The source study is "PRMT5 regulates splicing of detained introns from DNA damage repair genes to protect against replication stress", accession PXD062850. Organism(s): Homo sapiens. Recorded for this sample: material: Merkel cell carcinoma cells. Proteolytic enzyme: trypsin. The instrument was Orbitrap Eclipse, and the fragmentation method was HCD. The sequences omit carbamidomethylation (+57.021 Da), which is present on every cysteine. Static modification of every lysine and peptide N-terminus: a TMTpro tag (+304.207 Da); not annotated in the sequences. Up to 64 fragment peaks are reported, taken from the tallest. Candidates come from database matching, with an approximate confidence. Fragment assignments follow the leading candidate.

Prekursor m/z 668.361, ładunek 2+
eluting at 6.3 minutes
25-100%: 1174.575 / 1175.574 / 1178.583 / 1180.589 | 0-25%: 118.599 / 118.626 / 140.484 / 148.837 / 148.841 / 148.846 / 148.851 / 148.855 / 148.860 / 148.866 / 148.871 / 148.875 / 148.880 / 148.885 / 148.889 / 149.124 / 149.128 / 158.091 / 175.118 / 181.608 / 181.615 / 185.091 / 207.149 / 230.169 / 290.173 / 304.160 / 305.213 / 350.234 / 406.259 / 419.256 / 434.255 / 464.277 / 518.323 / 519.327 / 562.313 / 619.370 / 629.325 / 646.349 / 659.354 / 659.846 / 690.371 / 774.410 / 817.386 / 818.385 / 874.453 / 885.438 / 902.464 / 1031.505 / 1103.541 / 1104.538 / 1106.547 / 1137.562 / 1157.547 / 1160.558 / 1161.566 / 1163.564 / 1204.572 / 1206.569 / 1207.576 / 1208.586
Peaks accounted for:
* 158.09 = y1-NH3
* 175.12 = y1
* 305.21 = tag ion
* 406.26 = a1
* 434.26 = b1
* 562.31 = b2
* 629.33 = y6-NH3
* 646.35 = y6
* 659.35 = parent-H2O²⁺
* 659.85 = parent-NH3²⁺
* 690.37 = b3
* 774.41 = y7
* 874.45 = b5
* 885.44 = y8-NH3
* 902.46 = y8
Call: EQQPSVTSR
Match probability: 0.99
Modified residues: only the fixed ones; Intensity explained: 19%; Bond coverage: 5 of 8; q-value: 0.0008; Protein's organism: Homo sapiens; Order not fixed by the main ion series: P4-S5, V6-S8